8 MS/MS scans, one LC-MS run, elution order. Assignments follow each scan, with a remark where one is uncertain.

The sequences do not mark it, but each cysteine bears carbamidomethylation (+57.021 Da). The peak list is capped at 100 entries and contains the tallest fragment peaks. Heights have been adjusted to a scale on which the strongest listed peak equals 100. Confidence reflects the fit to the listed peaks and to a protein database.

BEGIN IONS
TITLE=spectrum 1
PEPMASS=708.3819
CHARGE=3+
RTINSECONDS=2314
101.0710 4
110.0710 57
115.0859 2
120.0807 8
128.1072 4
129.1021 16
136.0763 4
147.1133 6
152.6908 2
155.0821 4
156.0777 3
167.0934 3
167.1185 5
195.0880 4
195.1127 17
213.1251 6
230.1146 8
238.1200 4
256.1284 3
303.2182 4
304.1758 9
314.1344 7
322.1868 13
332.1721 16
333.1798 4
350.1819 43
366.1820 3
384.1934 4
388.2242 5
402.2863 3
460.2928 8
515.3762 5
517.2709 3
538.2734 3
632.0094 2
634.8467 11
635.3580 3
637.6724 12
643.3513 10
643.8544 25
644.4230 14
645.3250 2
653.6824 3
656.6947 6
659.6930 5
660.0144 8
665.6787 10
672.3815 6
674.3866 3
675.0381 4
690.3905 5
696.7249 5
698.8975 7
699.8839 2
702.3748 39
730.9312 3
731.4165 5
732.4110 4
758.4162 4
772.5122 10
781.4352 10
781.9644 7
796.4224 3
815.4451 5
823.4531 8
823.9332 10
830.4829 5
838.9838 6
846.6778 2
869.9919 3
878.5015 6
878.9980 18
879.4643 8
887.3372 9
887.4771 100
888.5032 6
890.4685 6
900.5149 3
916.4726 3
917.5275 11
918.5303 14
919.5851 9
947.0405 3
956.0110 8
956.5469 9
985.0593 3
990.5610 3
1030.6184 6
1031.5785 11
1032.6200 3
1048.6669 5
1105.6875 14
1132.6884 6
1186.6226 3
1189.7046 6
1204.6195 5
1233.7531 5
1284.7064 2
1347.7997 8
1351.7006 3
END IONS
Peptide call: [Acetyl]-LGHPDTLNQGEFKELVRK
Chance of being right: 0.99
Peak annotations: 101.07 Imm-Q, 110.07 Imm-H, 120.08 Imm-F, 128.11 a1+, 129.10 y1-H2O+, 147.11 y1+, 167.09 internal-GH-CO, 195.09 internal-GH, 195.11 b2-H2O+, 213.13 b2+, 303.22 y2+, 314.13 internal-PDT, 322.19 a3+, 332.17 b3-H2O+, 350.18 b3+, 402.29 y3+, 460.29 y7++, 515.38 y4+, 538.27 b10++, 644.42 y5+, 674.39 y11++, 702.37 precursor-H2O+++, 730.93 y12++, 772.51 y6+, 781.44 y13++, 887.48 y15++, 919.59 y7+, 956.01 y16++, 1030.62 y8-H2O+, 1031.58 y8-NH3+

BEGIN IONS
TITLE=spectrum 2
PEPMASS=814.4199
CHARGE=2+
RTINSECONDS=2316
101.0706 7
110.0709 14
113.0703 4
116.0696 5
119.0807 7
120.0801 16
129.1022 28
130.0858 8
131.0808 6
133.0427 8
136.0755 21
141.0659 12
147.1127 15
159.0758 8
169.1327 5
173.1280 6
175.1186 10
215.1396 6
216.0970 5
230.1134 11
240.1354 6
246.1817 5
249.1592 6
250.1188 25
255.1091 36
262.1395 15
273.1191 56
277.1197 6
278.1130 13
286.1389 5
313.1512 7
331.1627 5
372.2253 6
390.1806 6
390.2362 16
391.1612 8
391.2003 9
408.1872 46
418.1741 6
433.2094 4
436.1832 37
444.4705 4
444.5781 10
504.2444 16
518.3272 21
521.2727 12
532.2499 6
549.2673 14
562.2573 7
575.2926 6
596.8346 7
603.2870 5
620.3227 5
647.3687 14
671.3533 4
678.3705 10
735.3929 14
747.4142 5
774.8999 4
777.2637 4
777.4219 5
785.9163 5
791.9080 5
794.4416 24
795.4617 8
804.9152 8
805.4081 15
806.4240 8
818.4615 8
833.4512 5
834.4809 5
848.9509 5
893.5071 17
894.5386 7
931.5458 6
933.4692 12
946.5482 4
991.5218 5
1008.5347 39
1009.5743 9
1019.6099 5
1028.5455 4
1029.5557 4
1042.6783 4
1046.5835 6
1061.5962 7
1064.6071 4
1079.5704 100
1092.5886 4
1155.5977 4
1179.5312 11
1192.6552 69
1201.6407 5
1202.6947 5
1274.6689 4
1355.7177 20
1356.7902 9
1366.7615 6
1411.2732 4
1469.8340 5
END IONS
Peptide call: GTNYLADVFEKKDK
Chance of being right: 0.99
Peak annotations: 120.08 Imm-F, 129.10 y1-H2O+, 130.09 y1-NH3+, 131.08 a2+, 136.08 Imm-Y, 141.07 b2-H2O+, 147.11 y1+, 159.08 b2+, 216.10 internal-TN, 250.12 internal-NY-CO, 255.11 b3-H2O+, 262.14 y2+, 273.12 b3+, 277.12 internal-FE, 278.11 internal-NY, 286.14 internal-ADV, 372.23 y3-H2O+, 390.24 y3+, 391.20 internal-NYL, 408.19 a4+, 418.17 b4-H2O+, 433.21 internal-ADVF, 436.18 b4+, 518.33 y4+, 521.27 a5+, 549.27 b5+, 596.83 y10++, 647.37 y5+, 678.37 y11++, 735.39 y12++, 777.42 y6-NH3+, 785.92 y13++, 794.44 y6+, 805.41 precursor-H2O++, 893.51 y7+, 991.52 y8-NH3+, 1008.53 y8+, 1079.57 y9+, 1192.66 y10+, 1355.72 y11+

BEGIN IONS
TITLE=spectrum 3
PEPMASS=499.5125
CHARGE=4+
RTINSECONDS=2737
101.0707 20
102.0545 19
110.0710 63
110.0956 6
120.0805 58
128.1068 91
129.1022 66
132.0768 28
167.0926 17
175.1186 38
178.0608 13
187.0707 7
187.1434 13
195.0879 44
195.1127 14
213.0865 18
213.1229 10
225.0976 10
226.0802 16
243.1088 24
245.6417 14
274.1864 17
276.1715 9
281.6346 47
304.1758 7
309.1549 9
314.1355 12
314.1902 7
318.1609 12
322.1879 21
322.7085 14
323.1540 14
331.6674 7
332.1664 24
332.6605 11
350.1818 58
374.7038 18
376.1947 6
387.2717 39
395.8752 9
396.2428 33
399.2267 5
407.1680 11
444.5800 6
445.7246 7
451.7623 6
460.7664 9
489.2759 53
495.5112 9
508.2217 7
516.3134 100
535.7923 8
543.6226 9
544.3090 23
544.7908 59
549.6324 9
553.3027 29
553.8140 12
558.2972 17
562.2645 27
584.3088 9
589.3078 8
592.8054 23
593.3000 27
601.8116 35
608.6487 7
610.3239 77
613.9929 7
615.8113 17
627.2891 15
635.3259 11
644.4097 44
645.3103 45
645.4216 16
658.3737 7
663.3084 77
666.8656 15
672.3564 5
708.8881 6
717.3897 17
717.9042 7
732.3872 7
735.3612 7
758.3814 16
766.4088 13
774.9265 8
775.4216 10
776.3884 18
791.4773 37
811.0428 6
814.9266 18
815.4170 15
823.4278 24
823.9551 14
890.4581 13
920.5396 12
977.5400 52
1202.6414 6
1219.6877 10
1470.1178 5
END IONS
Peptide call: [Acetyl]-LGHPDTLNQGEFKELVR
Chance of being right: 0.99
Peak annotations: 101.07 Imm-Q, 102.05 Imm-E, 110.07 Imm-H, 120.08 Imm-F, 128.11 a1+, 167.09 internal-GH-CO, 175.12 y1+, 187.07 internal-GE, 195.09 internal-GH, 195.11 b2-H2O+, 213.09 internal-PD, 213.12 b2+, 243.11 internal-NQ, 274.19 y2+, 276.17 internal-FK, 281.63 b5++, 314.14 internal-PDT, 314.19 y5-NH3++, 322.19 a3+, 322.71 y5++, 323.15 b6-H2O++, 350.18 b3+, 387.27 y3+, 396.24 y6++, 407.17 internal-GHPD, 445.72 b8++, 451.76 y7-H2O++, 460.77 y7++, 489.28 y8++, 516.31 y4+, 544.79 y9-NH3++, 553.30 y9++, 562.26 b5+, 601.81 y10-NH3++, 610.32 y10++, 644.41 y5+, 663.31 b6+, 666.87 y11++, 717.39 y12++, 758.38 b7-H2O+, 776.39 b7+, 791.48 y6+, 823.43 y14++, 977.54 y8+

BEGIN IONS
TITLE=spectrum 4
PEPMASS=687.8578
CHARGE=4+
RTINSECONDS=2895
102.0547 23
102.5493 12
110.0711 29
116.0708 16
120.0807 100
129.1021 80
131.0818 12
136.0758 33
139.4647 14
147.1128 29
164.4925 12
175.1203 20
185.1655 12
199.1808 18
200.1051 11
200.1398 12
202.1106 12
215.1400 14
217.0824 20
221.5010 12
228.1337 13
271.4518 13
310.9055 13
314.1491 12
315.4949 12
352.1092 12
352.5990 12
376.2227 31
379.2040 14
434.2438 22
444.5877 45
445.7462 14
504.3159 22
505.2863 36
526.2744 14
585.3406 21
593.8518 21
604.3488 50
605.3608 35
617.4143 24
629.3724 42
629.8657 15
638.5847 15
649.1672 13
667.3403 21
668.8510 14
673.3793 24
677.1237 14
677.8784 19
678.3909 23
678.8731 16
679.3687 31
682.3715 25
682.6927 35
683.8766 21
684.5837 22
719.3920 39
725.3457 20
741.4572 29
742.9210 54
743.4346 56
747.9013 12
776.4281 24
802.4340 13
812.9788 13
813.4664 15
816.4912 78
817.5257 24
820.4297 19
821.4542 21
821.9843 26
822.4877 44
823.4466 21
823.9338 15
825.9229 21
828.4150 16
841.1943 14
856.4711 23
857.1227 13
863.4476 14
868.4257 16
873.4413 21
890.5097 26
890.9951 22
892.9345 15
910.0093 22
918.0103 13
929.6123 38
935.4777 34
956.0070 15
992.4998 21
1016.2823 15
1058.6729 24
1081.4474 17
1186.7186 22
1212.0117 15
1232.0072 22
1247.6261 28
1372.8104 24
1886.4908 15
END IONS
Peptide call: KAFSAVDTDGNGTINAQELGAALKATGK
Chance of being right: 0.90
Peak annotations: 102.05 Imm-E, 120.08 Imm-F, 129.10 y1-H2O+, 147.11 y1+, 200.11 internal-GAA, 200.14 b2+, 314.15 internal-NAQ, 376.22 y4+, 434.24 b4+, 504.32 y5+, 505.29 b5+, 585.34 y12-NH3++, 593.85 y12++, 604.35 b6+, 617.41 y6+, 629.37 y13++, 677.88 y14-NH3++, 719.39 b7+, 741.46 y8-H2O+, 742.92 y15++, 813.47 y17-NH3++, 816.49 y9+, 820.43 b8+, 956.01 y20-H2O++

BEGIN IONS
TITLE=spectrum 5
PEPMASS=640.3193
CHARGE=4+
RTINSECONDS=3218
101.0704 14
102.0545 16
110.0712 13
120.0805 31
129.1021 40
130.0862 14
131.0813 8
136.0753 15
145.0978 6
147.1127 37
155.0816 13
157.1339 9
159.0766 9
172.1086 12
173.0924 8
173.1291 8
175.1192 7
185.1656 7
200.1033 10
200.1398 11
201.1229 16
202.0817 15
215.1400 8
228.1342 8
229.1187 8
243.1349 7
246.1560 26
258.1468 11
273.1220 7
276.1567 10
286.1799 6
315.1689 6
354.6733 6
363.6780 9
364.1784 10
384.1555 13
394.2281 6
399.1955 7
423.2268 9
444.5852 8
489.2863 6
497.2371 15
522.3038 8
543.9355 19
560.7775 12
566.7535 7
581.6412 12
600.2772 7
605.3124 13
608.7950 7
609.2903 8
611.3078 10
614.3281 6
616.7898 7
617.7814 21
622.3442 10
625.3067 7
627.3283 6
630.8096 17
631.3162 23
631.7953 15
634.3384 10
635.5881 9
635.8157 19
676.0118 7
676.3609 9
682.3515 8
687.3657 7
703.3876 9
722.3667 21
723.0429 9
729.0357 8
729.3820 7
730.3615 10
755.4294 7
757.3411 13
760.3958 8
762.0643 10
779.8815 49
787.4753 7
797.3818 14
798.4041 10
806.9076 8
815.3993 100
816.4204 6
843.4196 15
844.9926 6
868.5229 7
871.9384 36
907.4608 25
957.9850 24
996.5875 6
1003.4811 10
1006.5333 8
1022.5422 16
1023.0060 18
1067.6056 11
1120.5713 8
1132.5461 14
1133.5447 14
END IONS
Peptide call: QASN[Deamidated]LETAIADAEQRGDNALKDAR
Chance of being right: 0.45
Lower-ranked matches: Q[Deamidated]ASNLETAIADAEQRGDNALKDAR, probability 0.20; QASNLETAIADAEQRGDNALKDAR with an M+1 precursor, probability 0.20
Peak annotations (top candidate): 101.07 a1+, 102.05 Imm-E, 172.11 a2+, 175.12 y1+, 200.10 b2+, 246.16 y2+, 315.17 internal-KDA, 384.16 b4-H2O+, 394.23 y7++, 497.24 b5-H2O+, 543.94 y15+++, 605.31 y17+++, 635.82 precursor-H2O++++, 722.37 y13++, 779.88 y14++, 815.40 y15++, 871.94 y16++, 907.46 y17++, 957.99 y18++

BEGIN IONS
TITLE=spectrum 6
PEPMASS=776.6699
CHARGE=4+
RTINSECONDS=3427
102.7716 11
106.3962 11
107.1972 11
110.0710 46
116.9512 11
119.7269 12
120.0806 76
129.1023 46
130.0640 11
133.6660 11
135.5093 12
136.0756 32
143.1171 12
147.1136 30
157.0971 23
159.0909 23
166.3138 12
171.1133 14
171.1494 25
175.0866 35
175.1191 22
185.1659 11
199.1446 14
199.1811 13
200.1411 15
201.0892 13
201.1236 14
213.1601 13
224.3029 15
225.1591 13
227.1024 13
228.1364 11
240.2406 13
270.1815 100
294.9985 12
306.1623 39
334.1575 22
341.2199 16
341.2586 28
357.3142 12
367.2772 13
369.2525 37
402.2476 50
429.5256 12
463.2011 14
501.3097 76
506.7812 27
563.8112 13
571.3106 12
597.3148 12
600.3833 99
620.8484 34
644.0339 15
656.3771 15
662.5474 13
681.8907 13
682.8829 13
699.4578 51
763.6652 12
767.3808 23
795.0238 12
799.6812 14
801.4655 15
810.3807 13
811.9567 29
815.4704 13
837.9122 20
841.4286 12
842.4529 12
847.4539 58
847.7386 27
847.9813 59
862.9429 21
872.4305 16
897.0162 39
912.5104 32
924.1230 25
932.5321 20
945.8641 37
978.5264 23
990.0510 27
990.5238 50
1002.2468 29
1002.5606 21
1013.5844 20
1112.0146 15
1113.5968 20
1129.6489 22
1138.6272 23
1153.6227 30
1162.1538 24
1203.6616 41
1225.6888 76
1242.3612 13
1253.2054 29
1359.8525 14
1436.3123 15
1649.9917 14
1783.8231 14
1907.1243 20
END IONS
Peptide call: VGLVASQKNDLDAVALM[Oxidation]HPDGSAVVVVLNR
Chance of being right: 0.90
Peak annotations: 110.07 Imm-H, 129.10 a2+, 157.10 b2+, 175.12 y1+, 270.18 b3+, 341.22 internal-GLVA, 369.25 b4+, 402.25 y3+, 501.31 y4+, 506.78 b10++, 600.38 y5+, 681.89 y13++, 699.46 y6+, 847.45 y16++, 862.94 b17-NH3++, 1225.69 y12+

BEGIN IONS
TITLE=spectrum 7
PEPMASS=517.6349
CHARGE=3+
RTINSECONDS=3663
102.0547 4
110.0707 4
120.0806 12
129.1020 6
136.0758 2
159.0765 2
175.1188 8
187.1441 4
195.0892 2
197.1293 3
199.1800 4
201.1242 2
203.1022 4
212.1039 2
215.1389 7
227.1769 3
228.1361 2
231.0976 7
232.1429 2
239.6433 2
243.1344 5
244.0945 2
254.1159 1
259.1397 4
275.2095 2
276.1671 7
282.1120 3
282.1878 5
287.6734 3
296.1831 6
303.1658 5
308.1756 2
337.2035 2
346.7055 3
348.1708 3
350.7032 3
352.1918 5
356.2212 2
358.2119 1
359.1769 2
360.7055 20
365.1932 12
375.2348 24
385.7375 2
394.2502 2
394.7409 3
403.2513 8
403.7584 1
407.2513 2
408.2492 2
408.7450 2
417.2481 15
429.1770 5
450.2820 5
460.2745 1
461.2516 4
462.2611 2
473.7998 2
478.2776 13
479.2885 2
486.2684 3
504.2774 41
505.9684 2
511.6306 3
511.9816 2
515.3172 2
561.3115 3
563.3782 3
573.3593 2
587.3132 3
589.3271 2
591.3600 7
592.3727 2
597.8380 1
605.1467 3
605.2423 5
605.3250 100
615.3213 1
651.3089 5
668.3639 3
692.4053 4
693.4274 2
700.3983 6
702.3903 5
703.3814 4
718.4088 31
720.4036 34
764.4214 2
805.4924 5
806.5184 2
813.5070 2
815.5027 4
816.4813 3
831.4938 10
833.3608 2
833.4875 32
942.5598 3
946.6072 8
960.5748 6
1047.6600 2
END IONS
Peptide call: [Acetyl]-KGHILELLTEVTR
Chance of being right: 0.99
Peak annotations: 102.05 Imm-E, 110.07 Imm-H, 175.12 y1+, 187.14 internal-LT-CO, 195.09 internal-GH, 197.13 internal-LT-H2O, 199.18 internal-IL-CO, 201.12 internal-VT, 203.10 internal-TE-CO, 215.14 internal-LT, 227.18 internal-IL, 228.14 b2+, 231.10 internal-TE, 239.64 b4++, 243.13 internal-LE, 259.14 y2-NH3+, 276.17 y2+, 287.67 b5-NH3++, 296.18 b5++, 303.17 y5++, 350.70 y6-H2O++, 352.19 b6-NH3++, 358.21 y3-NH3+, 360.71 b6++, 365.19 b3+, 375.23 y3+, 417.25 b7++, 450.28 a4+, 461.25 b4-NH3+, 478.28 b4+, 486.27 y4-H2O+, 504.28 y4+, 511.63 precursor-H2O+++, 587.31 y5-H2O+, 591.36 b5+, 605.33 y5+, 692.41 a6+, 700.40 y6-H2O+, 702.39 b6-H2O+, 703.38 b6-NH3+, 718.41 y6+, 720.40 b6+, 805.49 a7+, 831.49 y7+, 833.49 b7+

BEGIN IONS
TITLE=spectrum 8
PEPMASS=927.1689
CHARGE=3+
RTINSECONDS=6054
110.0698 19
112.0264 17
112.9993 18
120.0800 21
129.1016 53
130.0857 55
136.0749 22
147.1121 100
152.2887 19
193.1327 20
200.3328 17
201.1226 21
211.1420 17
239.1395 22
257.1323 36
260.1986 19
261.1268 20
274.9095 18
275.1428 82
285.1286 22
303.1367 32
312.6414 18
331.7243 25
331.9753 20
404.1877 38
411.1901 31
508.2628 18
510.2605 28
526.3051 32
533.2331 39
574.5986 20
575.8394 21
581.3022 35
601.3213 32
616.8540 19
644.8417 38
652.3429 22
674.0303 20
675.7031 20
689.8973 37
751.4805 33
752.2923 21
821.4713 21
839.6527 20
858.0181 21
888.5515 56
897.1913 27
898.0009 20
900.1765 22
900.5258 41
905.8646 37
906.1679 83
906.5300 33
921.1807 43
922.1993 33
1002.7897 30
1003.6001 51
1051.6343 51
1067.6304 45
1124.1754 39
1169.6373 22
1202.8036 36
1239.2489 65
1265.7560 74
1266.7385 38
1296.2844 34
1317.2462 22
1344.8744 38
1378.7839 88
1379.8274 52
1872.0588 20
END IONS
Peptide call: [Acetyl]-M[Oxidation]LTELEKALNSIIDVYHKYSLIK
Chance of being right: 0.90
Peak annotations: 110.07 Imm-H, 129.10 y1-H2O+, 130.09 y1-NH3+, 136.07 Imm-Y, 147.11 y1+, 239.14 b2-CH4SO+, 260.20 y2+, 275.14 a2+, 285.13 b2-H2O+, 303.14 b2+, 404.19 b3+, 526.31 y8++, 533.23 b4+, 575.84 y9++, 601.32 b10++, 689.90 y11++, 751.48 y6+, 921.18 precursor-H2O+++, 1378.78 y11+

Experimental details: The sample material stems from Homo sapiens. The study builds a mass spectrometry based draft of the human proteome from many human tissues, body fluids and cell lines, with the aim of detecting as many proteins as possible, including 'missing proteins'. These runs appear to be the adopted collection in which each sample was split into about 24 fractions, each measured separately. Protease for the digest: trypsin. Acquired with HCD fragmentation.